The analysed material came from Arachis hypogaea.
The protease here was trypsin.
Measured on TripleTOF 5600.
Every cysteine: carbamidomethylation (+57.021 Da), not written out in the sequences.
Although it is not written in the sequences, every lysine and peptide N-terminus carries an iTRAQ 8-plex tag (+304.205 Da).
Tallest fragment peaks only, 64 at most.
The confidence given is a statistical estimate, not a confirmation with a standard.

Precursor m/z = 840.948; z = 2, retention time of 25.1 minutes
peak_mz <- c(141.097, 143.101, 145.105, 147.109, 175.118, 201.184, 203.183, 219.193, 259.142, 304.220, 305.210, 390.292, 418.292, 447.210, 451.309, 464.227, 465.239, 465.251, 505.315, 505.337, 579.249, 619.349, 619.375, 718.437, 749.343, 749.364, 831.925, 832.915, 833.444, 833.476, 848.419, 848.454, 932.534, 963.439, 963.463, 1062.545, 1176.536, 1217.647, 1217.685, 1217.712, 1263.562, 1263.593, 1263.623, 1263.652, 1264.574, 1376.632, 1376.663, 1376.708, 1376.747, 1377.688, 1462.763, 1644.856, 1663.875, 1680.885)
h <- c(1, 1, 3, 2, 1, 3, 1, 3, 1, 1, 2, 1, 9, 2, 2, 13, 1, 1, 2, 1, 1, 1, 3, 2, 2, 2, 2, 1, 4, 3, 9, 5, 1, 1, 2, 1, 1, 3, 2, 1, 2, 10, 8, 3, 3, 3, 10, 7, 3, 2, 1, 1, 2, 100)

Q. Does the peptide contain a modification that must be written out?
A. Modifications to report: none.

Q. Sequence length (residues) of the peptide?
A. It contains 13 residues.

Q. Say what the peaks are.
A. 175.118 = y1 +R, 464.227 = y4 +MGT, 579.249 = y5 +D, 749.364 = y7 +GI, 848.419 = y8 +V, 963.463 = y9 +D, 1062.545 = y10 +V, 1263.593 = y12 +SN, 418.292 = b1 +L, 505.337 = b2 +S, 619.375 = b3 +N, 718.437 = b4 +V, 833.476 = b5 +D, 932.534 = b6 +V, 1217.685 = b9 +GID, 259.142 = y2-17, 447.210 = y4-17, 1680.885 = parent, 305.210 = whole tag

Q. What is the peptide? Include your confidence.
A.
#1 LSNVDVGIDMGTR, confident, 99%